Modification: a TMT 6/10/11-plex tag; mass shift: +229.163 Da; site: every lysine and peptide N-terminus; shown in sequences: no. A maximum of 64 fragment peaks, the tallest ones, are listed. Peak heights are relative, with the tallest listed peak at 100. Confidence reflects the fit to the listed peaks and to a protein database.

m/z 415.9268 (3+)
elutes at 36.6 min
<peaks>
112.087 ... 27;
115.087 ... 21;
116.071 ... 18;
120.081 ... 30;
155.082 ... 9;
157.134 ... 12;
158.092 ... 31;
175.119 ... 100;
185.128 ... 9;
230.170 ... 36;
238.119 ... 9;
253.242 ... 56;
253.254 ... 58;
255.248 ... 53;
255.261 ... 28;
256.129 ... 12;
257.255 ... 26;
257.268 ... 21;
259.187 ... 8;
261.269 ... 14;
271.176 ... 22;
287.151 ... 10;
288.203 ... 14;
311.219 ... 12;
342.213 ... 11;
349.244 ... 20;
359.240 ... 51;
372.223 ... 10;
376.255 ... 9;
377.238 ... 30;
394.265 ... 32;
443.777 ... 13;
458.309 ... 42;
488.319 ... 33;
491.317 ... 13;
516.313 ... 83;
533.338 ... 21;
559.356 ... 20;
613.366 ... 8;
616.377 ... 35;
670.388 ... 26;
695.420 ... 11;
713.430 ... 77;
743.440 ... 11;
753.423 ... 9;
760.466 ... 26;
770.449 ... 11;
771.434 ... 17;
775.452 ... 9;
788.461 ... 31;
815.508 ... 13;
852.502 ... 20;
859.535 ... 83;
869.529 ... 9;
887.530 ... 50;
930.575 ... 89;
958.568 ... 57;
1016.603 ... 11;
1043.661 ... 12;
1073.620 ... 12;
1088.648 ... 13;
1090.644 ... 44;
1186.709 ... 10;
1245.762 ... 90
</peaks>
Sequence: FRPGTVALR
Assignment confidence: secure, 99%
Lower-ranked matches: none found
Calculated mass: 1244.7556 Da | Mass error: +2.4 ppm | Explained intensity: 68% | Neutral mass: 1244.759 Da
Peaks accounted for:
112.087 → imm. R-NH3
120.081 → imm. F
155.082 → int. PG
157.134 → int. AL-CO
158.092 → y1-NH3
175.119 → y1
185.128 → int. AL
230.170 → tag ion
238.119 → int. PGT-H2O
256.129 → int. PGT
271.176 → y2-NH3
288.203 → y2
342.213 → y3-NH3
349.244 → a1
359.240 → y3
377.238 → b1
458.309 → y4
516.313 → b2-NH3
533.338 → b2
559.356 → y5
613.366 → b3-NH3
616.377 → y6
670.388 → b4-NH3
695.420 → y7-H2O
713.430 → y7
760.466 → a5
770.449 → b5-H2O
771.434 → b5-NH3
788.461 → b5
852.502 → y8-NH3
859.535 → a6
869.529 → y8
887.530 → b6
930.575 → a7
958.568 → b7
1245.762 → precursor

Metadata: The sample analysed here came from Lathyrus oleraceus subsp. oleraceus. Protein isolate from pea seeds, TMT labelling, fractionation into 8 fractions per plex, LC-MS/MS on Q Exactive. The sample: material: seed protein isolate. The digestion used trypsin. Analysis was carried out on Q Exactive.